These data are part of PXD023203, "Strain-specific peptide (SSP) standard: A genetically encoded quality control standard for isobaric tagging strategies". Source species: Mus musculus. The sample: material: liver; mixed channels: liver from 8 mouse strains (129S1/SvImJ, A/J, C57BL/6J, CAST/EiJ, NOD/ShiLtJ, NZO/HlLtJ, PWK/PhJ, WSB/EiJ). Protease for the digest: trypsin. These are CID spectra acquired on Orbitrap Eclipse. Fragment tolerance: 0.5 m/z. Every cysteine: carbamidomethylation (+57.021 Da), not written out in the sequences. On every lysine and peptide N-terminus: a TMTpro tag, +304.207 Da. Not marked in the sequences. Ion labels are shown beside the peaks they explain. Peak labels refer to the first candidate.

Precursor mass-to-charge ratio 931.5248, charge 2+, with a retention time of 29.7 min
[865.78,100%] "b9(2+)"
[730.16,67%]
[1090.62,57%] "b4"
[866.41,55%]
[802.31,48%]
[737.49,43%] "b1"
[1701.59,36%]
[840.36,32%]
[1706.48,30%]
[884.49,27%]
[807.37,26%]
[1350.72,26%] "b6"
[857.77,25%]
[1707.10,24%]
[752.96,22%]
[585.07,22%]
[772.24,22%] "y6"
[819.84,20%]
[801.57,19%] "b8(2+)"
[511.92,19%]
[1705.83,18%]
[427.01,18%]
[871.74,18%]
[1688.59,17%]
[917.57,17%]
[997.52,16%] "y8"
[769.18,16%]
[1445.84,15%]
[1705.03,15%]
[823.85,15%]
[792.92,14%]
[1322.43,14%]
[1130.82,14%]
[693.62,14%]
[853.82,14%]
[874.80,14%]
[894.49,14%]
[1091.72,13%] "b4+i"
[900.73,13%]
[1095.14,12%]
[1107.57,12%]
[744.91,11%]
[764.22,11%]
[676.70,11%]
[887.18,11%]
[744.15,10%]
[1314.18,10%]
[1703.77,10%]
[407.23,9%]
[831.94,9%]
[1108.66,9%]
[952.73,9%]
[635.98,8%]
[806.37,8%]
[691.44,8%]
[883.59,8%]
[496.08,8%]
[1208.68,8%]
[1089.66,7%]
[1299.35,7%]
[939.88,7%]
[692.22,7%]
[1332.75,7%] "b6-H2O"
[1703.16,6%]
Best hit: KQPQPYHNEL
Confidence in the match: 0.99
Other possibilities: none in contention
Mods: only the fixed ones | Molecular formula: C72[13C]14H134N18[15N]4O23 | Calculated monoisotopic mass: 1861.0343 Da | Error: +0.4 ppm | Share of listed intensity explained: 25% | Cleavages seen: 6 of 9 | From protein: Carboxylesterase 1F (Ces1f, Q91WU0) | Protein positions: 552-561 | Species: Mus musculus | Measured neutral mass: 1861.035 Da | Order taken from the database: P3-Q4, P5-Y6, H7-N8